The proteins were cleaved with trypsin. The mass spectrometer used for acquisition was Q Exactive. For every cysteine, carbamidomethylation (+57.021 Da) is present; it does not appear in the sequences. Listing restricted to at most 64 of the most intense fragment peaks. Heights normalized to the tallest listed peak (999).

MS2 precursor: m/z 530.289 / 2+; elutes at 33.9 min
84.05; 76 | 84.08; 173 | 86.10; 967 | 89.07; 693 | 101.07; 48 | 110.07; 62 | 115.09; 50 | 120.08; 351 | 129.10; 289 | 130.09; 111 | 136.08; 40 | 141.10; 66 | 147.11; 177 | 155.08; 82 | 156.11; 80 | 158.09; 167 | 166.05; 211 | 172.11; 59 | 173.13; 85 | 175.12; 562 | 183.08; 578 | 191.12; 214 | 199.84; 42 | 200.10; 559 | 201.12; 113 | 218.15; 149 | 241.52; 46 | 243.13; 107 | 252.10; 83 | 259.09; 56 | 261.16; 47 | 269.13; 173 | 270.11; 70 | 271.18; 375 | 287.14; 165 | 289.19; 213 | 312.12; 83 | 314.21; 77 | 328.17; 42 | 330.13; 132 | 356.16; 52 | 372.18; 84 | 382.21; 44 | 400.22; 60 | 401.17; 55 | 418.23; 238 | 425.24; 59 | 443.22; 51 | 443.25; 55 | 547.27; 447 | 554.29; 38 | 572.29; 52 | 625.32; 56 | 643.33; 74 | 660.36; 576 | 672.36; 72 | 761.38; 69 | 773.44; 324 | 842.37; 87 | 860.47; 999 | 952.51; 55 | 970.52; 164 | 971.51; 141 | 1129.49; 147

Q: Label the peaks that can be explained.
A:
  147.11 y1
  218.15 y2
  289.19 y3
  418.23 y4
  547.27 y5
  660.36 y6
  773.44 y7
  860.47 y8
  200.10 b2
  287.14 b3
  400.22 b4
  129.10 y1-H2O
  130.09 y1-NH3
  201.12 y2-NH3
  271.18 y3-H2O
  643.33 y6-NH3
  970.52 y9-H2O
  971.51 y9-NH3
  183.08 b2-NH3
  269.13 b3-H2O
  270.11 b3-NH3
  382.21 b4-H2O
  625.32 b6-NH3
  172.11 a2
  243.13 internal IE
  259.09 internal EE
  312.12 internal EEA-H2O
  314.21 internal SLI
  330.13 internal EEA
  372.18 internal IEE
  401.17 internal EEAA
  443.22 internal IEEA
  443.25 internal SLIE
  84.05 Imm-E-H2O
  84.08 Imm-K-NH3
  86.10 Imm-L/I
  101.07 Imm-Q

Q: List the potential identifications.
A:
1. AQSLIEEAAK | 99%

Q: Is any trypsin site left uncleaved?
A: Zero.

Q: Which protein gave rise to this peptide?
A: V-type ATP synthase subunit I (atpI, A0A0B7GQ65, Treponema phagedenis), residues 55 to 64.

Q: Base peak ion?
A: The annotation at m/z 860.47 is y8, which stands for the last 8 residues (SLIEEAAK), charge 1+.